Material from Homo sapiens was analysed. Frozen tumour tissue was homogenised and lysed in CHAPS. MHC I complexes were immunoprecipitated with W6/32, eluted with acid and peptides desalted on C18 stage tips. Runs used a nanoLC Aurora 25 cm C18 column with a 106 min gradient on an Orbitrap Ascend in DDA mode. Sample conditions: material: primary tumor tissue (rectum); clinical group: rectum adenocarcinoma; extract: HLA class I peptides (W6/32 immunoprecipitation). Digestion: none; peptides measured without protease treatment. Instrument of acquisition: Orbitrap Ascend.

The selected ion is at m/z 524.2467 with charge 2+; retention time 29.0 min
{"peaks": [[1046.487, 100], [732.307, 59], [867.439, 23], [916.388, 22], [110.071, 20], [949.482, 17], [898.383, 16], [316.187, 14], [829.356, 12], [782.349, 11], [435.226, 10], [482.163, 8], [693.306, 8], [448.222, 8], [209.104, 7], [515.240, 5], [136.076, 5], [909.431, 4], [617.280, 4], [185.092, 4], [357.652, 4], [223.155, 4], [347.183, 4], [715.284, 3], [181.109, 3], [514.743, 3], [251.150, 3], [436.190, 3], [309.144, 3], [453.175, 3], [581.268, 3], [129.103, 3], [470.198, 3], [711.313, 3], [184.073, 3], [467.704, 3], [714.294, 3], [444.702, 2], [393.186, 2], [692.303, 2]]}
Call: HINHDDPSL, probability 99%
Modifications: none
Formula: C44H66N14O16
Theoretical neutral mass: 1046.4781 Da
Matched intensity: 45%
From protein: Calcium homeostasis endoplasmic reticulum protein (CHERP, Q8IWX8)
Neutral mass: 1046.479 Da
Residues the ladder does not order: H1-I2, N3-D5
Peak annotations: b(6) 732.307 | b(8) 916.388 | H immonium 110.071 | b(8)-18 898.383 | y(3) 316.187 | b(7) 829.356 | NHDD internal 482.163 | p-18^2+ 515.240 | b(5) 617.280 | PS internal 185.092 | b(6)-18^2+ 357.652 | a(2) 223.155 | b(3)-18 347.183 | b(6)-17 715.284 | b(2) 251.150 | b(5)^2+ 309.144 | b(6)-18 714.294